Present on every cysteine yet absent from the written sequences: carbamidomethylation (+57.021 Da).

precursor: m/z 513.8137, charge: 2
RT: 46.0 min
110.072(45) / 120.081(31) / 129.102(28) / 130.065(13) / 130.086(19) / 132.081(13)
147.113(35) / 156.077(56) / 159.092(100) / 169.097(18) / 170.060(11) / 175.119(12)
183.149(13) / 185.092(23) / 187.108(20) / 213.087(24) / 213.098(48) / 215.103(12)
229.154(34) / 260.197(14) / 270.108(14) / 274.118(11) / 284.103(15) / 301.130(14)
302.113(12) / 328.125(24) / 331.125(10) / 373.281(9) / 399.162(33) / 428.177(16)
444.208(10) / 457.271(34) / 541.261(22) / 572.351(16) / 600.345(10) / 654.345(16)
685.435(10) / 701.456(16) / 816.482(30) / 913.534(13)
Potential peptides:
- LPDSQILLK: 99%
PTMs: none
Molecular formula: C47H83N11O14
Theoretical neutral mass: 1025.6121 Da
Error: +0.7 ppm
Intensity explained: 32%
Bonds covered: 7 of 8
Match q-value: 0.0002
Residues whose order the peaks leave open: S4-Q5
Assignments:
147.113	y1
260.197	y2
373.281	y3
701.456	y6
816.482	y7
913.534	y8
457.271	y8(2+)
541.261	b5
654.345	b6
129.102	y1-H2O
130.086	y1-NH3
183.149	a2
331.125	int. DSQ
428.177	int. PDSQ
444.208	int. DSQI

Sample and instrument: This one is from Synechococcus elongatus PCC 7942 = FACHB-805. Isolated thylakoid membranes digested in-solution with trypsin (Rapigest, ammonium bicarbonate), C18 StageTip desalting; nanoLC-MS/MS on a Q Exactive in data-dependent top-10 mode; label-free quantification in Progenesis QI. The sample was digested using trypsin. Instrument: Q Exactive.